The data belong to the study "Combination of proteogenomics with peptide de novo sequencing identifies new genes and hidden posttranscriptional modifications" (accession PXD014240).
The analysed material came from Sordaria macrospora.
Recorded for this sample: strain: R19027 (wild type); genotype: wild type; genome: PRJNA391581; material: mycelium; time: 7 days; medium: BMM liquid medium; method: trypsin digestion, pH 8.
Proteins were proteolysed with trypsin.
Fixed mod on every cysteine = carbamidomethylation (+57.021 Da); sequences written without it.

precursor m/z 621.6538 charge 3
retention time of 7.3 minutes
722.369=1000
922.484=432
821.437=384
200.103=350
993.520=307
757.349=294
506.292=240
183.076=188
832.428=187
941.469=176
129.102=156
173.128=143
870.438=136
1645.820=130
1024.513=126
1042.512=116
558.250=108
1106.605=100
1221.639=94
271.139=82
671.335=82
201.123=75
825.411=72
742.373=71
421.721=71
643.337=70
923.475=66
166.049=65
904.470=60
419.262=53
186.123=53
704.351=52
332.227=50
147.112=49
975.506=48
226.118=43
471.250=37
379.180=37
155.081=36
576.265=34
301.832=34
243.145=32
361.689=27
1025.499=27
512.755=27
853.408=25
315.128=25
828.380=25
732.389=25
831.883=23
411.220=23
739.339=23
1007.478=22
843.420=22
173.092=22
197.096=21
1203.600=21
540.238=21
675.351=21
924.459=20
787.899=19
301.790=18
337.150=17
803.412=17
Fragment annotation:
- y1 +K, 147.112
- y3 +GK, 332.227
- y4 +S, 419.262
- y5 +S, 506.292
- y7 +TD, 722.369
- y7++, 361.689
- y8 +V, 821.437
- y8++, 411.220
- y9 +T, 922.484
- y10 +A, 993.520
- y11 +I, 1106.605
- y12 +D, 1221.639
- y14++ +NK, 732.389
- y16++ +AE, 832.428
- b2 +AQ, 200.103
- b3 +A, 271.139
- b7, 757.349
- b7++, 379.180
- b8 +I, 870.438
- b9 +A, 941.469
- b10 +T, 1042.512
- y1-H2O, 129.102
- y7-H2O, 704.351
- y9-H2O, 904.470
- y10-H2O, 975.506
- y15-H2O++, 787.899
- b2-NH3, 183.076
- b7-H2O, 739.339
- b8-NH3, 853.408
- b10-H2O, 1024.513
- b10-NH3, 1025.499
- b10-H2O++, 512.755
- a3, 243.145
- internal-AT-H2O, 155.081
- internal-AT, 173.092
- internal-TV-CO, 173.128
- internal-GK, 186.123
- internal-TV, 201.123
- internal-AEN, 315.128
Rank 1: AQAENKDIATVTDSSGKK (prob. 0.99)
Modified residues: none | Elemental formula: C76H131N23O31 | Calculated mass: 1861.9381 Da | Bond coverage: 13 of 17 | Observed mass: 1861.940 Da